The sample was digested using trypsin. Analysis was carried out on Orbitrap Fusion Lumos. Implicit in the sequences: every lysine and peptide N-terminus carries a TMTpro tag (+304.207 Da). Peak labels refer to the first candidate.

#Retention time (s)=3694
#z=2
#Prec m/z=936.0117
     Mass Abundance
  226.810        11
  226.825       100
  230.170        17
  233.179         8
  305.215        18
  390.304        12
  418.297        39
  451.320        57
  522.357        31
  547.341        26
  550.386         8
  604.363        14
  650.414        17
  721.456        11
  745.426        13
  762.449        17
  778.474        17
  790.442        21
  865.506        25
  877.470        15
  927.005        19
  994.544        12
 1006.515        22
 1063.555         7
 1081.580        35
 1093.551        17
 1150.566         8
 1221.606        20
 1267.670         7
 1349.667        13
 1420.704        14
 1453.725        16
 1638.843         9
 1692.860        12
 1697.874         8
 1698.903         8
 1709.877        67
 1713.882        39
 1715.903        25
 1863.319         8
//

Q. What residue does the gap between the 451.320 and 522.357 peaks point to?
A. The residue mass of alanine (A) is 71.037, which matches the gap of 71.037.

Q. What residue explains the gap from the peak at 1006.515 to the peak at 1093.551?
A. The gap amounts to 87.036; the matching residue is serine (S) at residue mass 87.032.

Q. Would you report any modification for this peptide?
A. No.

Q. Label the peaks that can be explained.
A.
451.320: y1 +K
522.357: y2 +A
650.414: y3 +Q
721.456: y4 +A
778.474: y5 +G
865.506: y6 +S
994.544: y7 +E
1081.580: y8 +S
1267.670: y9 +W
1453.725: y11 +EG
418.297: b1 +L
547.341: b2 +E
604.363: b3 +G
790.442: b4 +W
877.470: b5 +S
1006.515: b6 +E
1093.551: b7 +S
1150.566: b8 +G
1221.606: b9 +A
1349.667: b10 +Q
1420.704: b11 +A
390.304: a1
762.449: a4
927.005: parent-H2O^2
305.215: whole tag

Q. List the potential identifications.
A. LEGWSESGAQAK
P(correct): 0.99

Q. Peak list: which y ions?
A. y1, y2, y3, y4, y5, y6, y7, y8, y9 and y11.

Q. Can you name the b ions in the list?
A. b1, b2, b3, b4, b5, b6, b7, b8, b9, b10 and b11.